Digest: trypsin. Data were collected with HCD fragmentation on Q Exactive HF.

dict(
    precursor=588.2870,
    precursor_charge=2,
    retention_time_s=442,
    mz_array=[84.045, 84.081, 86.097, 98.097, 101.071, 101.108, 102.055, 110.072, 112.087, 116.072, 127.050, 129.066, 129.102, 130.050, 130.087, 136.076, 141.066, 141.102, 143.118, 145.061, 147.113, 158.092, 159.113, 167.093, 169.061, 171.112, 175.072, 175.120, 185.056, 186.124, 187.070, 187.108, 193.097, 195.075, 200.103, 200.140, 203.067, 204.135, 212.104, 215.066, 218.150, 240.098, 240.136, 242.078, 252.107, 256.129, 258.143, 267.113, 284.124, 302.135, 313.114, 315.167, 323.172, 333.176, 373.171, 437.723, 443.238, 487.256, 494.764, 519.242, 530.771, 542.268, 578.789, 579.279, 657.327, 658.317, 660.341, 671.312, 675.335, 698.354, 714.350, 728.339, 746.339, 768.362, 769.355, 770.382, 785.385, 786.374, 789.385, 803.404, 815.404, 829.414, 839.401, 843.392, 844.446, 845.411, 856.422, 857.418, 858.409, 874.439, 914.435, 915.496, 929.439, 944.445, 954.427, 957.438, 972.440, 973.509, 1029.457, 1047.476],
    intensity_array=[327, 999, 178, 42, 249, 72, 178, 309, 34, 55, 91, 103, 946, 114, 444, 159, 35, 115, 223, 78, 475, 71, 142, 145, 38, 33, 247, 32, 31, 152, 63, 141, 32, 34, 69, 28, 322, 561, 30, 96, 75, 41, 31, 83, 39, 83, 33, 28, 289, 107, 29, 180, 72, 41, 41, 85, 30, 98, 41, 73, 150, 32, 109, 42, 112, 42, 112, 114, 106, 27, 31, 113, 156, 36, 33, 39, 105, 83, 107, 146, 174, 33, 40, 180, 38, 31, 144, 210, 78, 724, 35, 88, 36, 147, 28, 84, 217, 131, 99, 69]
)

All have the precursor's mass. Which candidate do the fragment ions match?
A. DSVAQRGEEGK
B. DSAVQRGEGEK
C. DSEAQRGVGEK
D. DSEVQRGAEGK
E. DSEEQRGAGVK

Answer: A

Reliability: 99%
Ion assignments:
immonium E-H2O	84.045
immonium K-NH3	84.081
immonium Q	101.071
immonium K	101.108
immonium E	102.055
immonium R-NH3	112.087
y1-H2O	129.102
y1-NH3	130.087
int(VA-CO)	143.118
y1	147.113
int(GE-H2O)	169.061
int(VA)	171.112
a2	175.072
b2-H2O	185.056
y2-H2O	186.124
int(GE)	187.070
y2-NH3	187.108
int(AQ)	200.103
b2	203.067
y2	204.135
int(SVA-H2O)	240.136
int(SVA)	258.143
b3-H2O	284.124
b3	302.135
y3-H2O	315.167
y3	333.176
b4	373.171
y8++	437.723
y9++	487.256
y5	519.242
y10++	530.771
precursor-H2O++	579.279
b6	657.327
y6-NH3	658.317
y6	675.335
b7	714.350
y7-H2O	785.385
y7-NH3	786.374
y7	803.404
a8	815.404
b8	843.392
y8-H2O	856.422
y8-NH3	857.418
y8	874.439
a9	944.445
b9-H2O	954.427
b9	972.440
y9	973.509
b10	1029.457